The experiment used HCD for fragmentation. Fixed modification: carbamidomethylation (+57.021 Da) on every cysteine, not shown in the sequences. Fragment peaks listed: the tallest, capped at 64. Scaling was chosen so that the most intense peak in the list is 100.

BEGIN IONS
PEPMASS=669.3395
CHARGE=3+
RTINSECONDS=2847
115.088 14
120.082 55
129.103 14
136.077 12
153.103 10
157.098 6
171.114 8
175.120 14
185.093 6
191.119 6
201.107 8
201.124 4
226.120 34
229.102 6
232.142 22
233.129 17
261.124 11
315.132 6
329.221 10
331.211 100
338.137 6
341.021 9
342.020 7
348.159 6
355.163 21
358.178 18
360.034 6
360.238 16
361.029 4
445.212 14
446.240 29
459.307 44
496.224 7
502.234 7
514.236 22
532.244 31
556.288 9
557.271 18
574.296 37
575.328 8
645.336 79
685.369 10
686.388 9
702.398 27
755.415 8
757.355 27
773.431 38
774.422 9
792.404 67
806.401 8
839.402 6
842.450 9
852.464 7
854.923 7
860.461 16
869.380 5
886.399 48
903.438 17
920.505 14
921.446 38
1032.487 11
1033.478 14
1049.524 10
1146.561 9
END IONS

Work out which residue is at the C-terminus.
Arginine (R)

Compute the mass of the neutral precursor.
2004.997 Da, from (m/z − 1.00728) × 3.

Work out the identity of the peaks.
y1 at 175.120, y2 at 232.142, y3 at 331.211, y4 at 446.240, y5 at 574.296, y6 at 645.336, y7 at 792.404, y8 at 921.446, y10 at 1146.561, y15^2 at 839.402, b3 at 329.221, b6 at 686.388, b7 at 773.431, b8 at 860.461, y5-H2O at 556.288, y5-NH3 at 557.271, y8-H2O at 903.438, y9-NH3 at 1032.487, b7-H2O at 755.415, b8-H2O at 842.450, VG-CO internal at 129.103, VG internal at 157.098, SP internal at 185.093, LS internal at 201.124, PQ internal at 226.120, PY-CO internal at 233.129, PY internal at 261.124, AQD internal at 315.132, YSS internal at 338.137, PYS internal at 348.159, PQE internal at 355.163, PPY internal at 358.178, SPPY internal at 445.212, PQEF internal at 502.234, PPYSS internal at 532.244, F immonium at 120.082, Y immonium at 136.077

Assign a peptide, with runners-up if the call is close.
KLSPPYSSPQEFAQDVGR, 99%

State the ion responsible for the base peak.
That peak, m/z 331.211, is y3: the last 3 residues (VGR), charge 1+.